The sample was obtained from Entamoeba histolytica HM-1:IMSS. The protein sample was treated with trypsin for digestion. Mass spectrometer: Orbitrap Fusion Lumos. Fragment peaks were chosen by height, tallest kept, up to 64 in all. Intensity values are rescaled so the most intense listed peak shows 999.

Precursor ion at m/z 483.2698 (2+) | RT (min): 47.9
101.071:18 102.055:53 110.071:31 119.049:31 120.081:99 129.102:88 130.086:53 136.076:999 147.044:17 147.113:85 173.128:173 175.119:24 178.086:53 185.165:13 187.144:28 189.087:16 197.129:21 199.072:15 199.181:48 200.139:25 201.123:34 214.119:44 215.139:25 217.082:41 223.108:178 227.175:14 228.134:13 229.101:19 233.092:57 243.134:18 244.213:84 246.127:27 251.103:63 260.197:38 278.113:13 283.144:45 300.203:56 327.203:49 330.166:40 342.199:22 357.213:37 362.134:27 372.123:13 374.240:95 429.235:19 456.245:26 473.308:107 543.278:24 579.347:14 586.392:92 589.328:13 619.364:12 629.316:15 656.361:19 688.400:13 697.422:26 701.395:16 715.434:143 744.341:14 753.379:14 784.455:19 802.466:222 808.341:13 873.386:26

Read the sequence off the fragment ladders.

The uncharged mass of the precursor at m/z 483.2698 (2+) is 964.525 Da.

y ions, from the C-terminus, starting at water plus a proton (19.018):
y1 147.113: +128.095 = K
y2 260.197: +113.084 = L/I
y3 374.240: +114.043 = N
y4 473.308: +99.068 = V
y5 586.392: +113.084 = L/I
y6 715.434: +129.042 = E
y7 802.466: +87.032 = S
From the final y ion to the whole peptide (MH+): 163.07 = Y

Match = YSEIVNIK, mass (calc.) = 964.523 Da. Telling L from I takes more than these masses.

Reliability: 0.99
Annotated peaks:
102.055,E immonium
129.102,y1-H2O
130.086,y1-NH3
136.076,Y immonium
147.113,y1
189.087,internal SE-CO
199.072,internal SE-H2O
200.139,internal NI-CO
214.119,internal VN
215.139,internal EI-CO
217.082,internal SE
223.108,a2
228.134,internal NI
233.092,b2-H2O
243.134,internal EI
251.103,b2
260.197,y2
327.203,internal IVN
330.166,internal SEI
357.213,y3-NH3
362.134,b3-H2O
374.240,y3
429.235,internal SEIV
456.245,internal EIVN
473.308,y4
586.392,y5
697.422,y6-H2O
715.434,y6
784.455,y7-H2O
802.466,y7